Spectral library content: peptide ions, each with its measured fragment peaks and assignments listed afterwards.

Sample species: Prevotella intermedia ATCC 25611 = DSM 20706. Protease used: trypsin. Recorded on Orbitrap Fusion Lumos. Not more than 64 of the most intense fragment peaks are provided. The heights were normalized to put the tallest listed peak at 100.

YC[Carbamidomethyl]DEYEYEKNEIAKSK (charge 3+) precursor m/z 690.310
{129.102, 24} "y1-H2O"
{130.086, 5} "y1-NH3"
{136.075, 100} "immonium Y"
{147.113, 12} "y1"
{181.097, 25}
{193.097, 13}
{197.128, 11}
{200.139, 4} "int AK"
{207.113, 5}
{215.139, 44} "int EI-CO"
{216.134, 3} "y2-H2O"
{221.092, 4}
{225.123, 8} "int EI-H2O"
{234.145, 14} "y2"
{240.134, 4} "int EK-H2O"
{243.134, 5} "int EI"
{245.077, 7} "int DE"
{258.145, 5} "int EK"
{265.118, 3} "int EY-CO"
{275.171, 5}
{276.065, 6} "int C[Carbamidomethyl]D"
{293.113, 5} "int EY"
{296.106, 4} "a2"
{307.074, 4}
{324.101, 8} "b2"
{362.239, 6} "y3"
{384.122, 3}
{405.107, 9} "int C[Carbamidomethyl]DE"
{417.214, 7}
{433.276, 8} "y4"
{438.235, 7}
{439.128, 4} "b3"
{445.208, 5}
{460.186, 3}
{537.183, 5} "int DEYE"
{546.360, 4} "y5"
{568.171, 5} "b4"
{605.327, 5} "y10²⁺"
{642.291, 7}
{658.287, 5}
{692.336, 3}
{751.379, 6} "y12²⁺"
{751.881, 9} "y12²⁺ isotope"
{756.334, 12}
{772.328, 10}
{779.303, 3}
{789.445, 7} "y7"
{815.901, 6} "y13²⁺"
{855.366, 13}
{864.411, 3} "y14-H2O²⁺"
{864.906, 4} "y14-NH3²⁺"
{873.414, 22} "y14²⁺"
{902.337, 6}
{917.540, 6} "y8"
{919.363, 29}
{944.923, 6} "y15-NH3²⁺"
{953.429, 16} "y15²⁺"
{1018.430, 4}
{1046.581, 6} "y9"
{1075.449, 25}
{1082.424, 5}
{1139.447, 39}
{1209.643, 7} "y10"
{1338.687, 4} "y11"
Reliability: very high, 99%

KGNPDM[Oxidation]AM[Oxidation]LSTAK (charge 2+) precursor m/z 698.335
{92.601, 3}
{93.474, 4}
{95.967, 4}
{98.221, 4}
{98.344, 4}
{98.846, 4}
{101.071, 5}
{101.107, 5} "a1"
{110.071, 5}
{129.066, 5}
{129.102, 80} "y1-H2O"
{130.086, 15} "y1-NH3"
{130.682, 5}
{133.678, 5}
{143.770, 6}
{144.251, 5}
{147.113, 38} "y1"
{168.113, 6} "b2-H2O"
{168.760, 7}
{169.097, 6} "b2-NH3"
{175.119, 14}
{185.140, 6}
{186.123, 7} "b2"
{216.098, 11}
{218.150, 21} "y2"
{240.135, 19}
{246.385, 7}
{255.145, 17}
{283.140, 24} "b3-NH3"
{300.167, 32} "b3"
{308.535, 9}
{319.198, 16} "y3"
{338.119, 7}
{352.601, 8}
{406.229, 18} "y4"
{414.045, 7}
{512.249, 8} "b5"
{517.259, 8}
{539.239, 8} "b10²⁺"
{549.255, 10}
{568.291, 8}
{569.801, 10}
{595.646, 7}
{625.828, 9}
{634.337, 46}
{657.330, 18}
{666.336, 100} "p-CH4SO²⁺"
{689.347, 7}
{689.831, 14}
{690.318, 9}
{877.363, 9} "b8"
{894.444, 14}
{895.444, 14}
{926.438, 12} "b9-CH4SO"
{968.505, 15}
{1032.509, 24} "y10-CH4SO"
{1096.507, 13} "y10"
{1122.600, 13}
{1139.558, 21}
{1203.571, 10} "y12-CH4SO"
Reliability: very high, 99%

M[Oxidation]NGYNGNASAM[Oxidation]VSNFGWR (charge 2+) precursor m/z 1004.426
{110.071, 7}
{129.102, 13}
{136.076, 27} "immonium Y"
{172.072, 12} "int NG"
{175.119, 37} "y1"
{181.061, 13}
{198.087, 7} "b2-CH4SO"
{217.064, 40}
{219.473, 6}
{238.082, 15}
{245.059, 16} "b2-NH3"
{255.109, 13} "b3-CH4SO"
{262.086, 85} "b2"
{301.097, 10} "b3-H2O"
{302.080, 18} "b3-NH3"
{314.081, 10}
{319.107, 54} "b3"
{335.137, 7} "int NGY"
{345.120, 17}
{346.722, 7}
{361.199, 17} "y2"
{373.151, 15}
{394.926, 7}
{418.220, 52} "y3"
{419.138, 11}
{425.105, 8}
{437.149, 26}
{454.176, 18} "a4"
{472.146, 9}
{482.171, 21} "b4"
{487.159, 8}
{551.191, 7}
{565.288, 31} "y4"
{578.198, 7} "b5-H2O"
{621.931, 7}
{636.208, 8} "b6-NH3"
{679.331, 30} "y5"
{734.341, 7}
{766.365, 93} "y6"
{865.432, 42} "y7"
{940.474, 8}
{948.470, 47} "y8-CH4SO"
{1012.471, 20} "y8"
{1019.505, 50} "y9-CH4SO"
{1083.504, 33} "y9"
{1088.511, 9}
{1106.538, 100} "y10-CH4SO"
{1153.520, 9} "y10-NH3"
{1159.566, 11}
{1170.537, 47} "y10"
{1177.578, 70} "y11-CH4SO"
{1223.560, 9} "y11-H2O"
{1241.575, 27} "y11"
{1291.616, 26} "y12-CH4SO"
{1348.639, 71} "y13-CH4SO"
{1412.638, 20} "y13"
{1413.641, 24} "y13 isotope"
{1445.657, 18}
{1462.684, 66} "y14-CH4SO"
{1526.674, 17} "y14"
{1608.713, 9}
{1625.751, 12} "y15-CH4SO"
{1682.771, 14} "y16-CH4SO"
{1807.778, 12}
Reliability: very high, 99%